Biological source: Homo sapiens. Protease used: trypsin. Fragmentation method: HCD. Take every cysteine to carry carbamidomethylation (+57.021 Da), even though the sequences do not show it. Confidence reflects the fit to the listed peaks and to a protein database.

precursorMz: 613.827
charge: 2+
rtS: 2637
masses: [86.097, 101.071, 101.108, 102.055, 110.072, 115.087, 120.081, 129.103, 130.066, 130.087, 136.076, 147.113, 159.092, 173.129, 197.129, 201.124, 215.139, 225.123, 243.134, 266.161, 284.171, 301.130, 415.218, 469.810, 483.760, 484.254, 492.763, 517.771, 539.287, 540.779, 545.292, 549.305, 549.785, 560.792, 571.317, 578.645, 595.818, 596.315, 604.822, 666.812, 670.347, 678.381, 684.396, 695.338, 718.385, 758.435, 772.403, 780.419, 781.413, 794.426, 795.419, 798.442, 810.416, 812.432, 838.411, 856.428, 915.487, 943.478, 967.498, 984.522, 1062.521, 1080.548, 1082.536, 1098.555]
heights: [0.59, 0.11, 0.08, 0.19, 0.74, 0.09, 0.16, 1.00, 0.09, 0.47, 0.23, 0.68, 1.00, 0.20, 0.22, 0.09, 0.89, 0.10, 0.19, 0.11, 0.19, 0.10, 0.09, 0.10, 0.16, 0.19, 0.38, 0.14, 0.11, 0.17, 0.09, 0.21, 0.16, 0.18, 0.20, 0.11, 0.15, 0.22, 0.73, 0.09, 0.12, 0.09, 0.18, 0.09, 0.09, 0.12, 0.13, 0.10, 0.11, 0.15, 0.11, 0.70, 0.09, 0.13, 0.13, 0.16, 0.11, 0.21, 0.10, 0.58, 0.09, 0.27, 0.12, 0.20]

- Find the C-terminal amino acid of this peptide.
  Lysine, symbol K.

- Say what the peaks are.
  immonium L/I 86.10; immonium K 101.11; a1 102.06; immonium H 110.07; y1-H2O 129.10; y1-NH3 130.09; y1 147.11; immonium W 159.09; a2 215.14; b2-H2O 225.12; b2 243.13; y2-H2O 266.16; y2 284.17; internal WN 301.13; y3 415.22; y7-NH3^2 484.25; y7^2 492.76; b8^2 540.78; y8^2 549.31; y4 571.32; p-H2O^2 604.82; y5 684.40; y6-NH3 781.41; b6-H2O 794.43; b6-NH3 795.42; y6 798.44; b6 812.43; a7 915.49; b7 943.48; y7-NH3 967.50; y7 984.52; b8-H2O 1062.52; b8 1080.55

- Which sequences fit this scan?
  ELWNLRMHK, secure

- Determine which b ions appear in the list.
  b2, b6, b7 and b8.

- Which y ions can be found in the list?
  y1, y2, y3, y4, y5, y6, y7 and y8.

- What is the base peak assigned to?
  The peak at m/z 159.092 comes from immonium W, that is, the immonium ion of tryptophan.

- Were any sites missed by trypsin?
  Yes, 1; the enzyme did not cut after R6.